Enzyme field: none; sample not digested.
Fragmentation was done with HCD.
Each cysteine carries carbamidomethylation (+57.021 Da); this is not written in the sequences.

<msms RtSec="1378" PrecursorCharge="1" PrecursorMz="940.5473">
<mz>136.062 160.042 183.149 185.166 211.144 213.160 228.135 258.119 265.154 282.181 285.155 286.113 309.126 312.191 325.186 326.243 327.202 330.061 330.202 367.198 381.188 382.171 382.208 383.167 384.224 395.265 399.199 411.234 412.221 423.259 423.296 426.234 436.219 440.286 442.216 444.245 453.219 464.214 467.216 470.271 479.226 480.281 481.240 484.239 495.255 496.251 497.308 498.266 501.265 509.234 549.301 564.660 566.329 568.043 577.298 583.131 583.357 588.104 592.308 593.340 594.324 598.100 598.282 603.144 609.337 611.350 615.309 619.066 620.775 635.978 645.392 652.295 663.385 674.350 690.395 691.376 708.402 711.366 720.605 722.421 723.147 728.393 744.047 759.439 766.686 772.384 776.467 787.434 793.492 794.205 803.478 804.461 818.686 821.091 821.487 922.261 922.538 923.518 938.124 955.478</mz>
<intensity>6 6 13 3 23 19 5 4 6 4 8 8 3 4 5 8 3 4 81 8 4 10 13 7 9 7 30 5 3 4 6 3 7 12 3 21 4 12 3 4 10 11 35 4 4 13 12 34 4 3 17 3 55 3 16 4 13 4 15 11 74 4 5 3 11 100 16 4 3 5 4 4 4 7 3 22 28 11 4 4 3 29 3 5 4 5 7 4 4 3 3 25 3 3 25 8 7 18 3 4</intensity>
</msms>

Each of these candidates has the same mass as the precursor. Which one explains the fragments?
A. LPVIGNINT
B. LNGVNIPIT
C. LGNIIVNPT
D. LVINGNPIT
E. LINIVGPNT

Final answer: D, LVINGNPIT. The b and y ions that match come to 3 for A, 8 for B, 2 for C, 12 for D and 1 for E.

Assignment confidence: 99%
Peak annotations: 183.149 = internal-PI-CO; 185.166 = a2; 211.144 = internal-PI; 213.160 = b2; 228.135 = internal-IN; 285.155 = internal-ING; 286.113 = internal-NGN; 312.191 = y3-H2O; 325.186 = internal-NPI; 326.243 = b3; 327.202 = internal-VIN; 330.202 = y3; 382.208 = internal-GNPI; 383.167 = internal-NGNP; 384.224 = internal-VING; 399.199 = internal-INGN; 423.259 = b4-NH3; 426.234 = y4-H2O; 440.286 = b4; 444.245 = y4; 480.281 = b5-NH3; 484.239 = y5-NH3; 497.308 = b5; 501.265 = y5; 583.357 = a6; 593.340 = b6-H2O; 594.324 = b6-NH3; 598.282 = y6-NH3; 611.350 = b6; 615.309 = y6; 690.395 = b7-H2O; 691.376 = b7-NH3; 708.402 = b7; 711.366 = y7-NH3; 728.393 = y7; 793.492 = a8; 803.478 = b8-H2O; 804.461 = b8-NH3; 821.487 = b8; 922.538 = p-H2O; 923.518 = p-NH3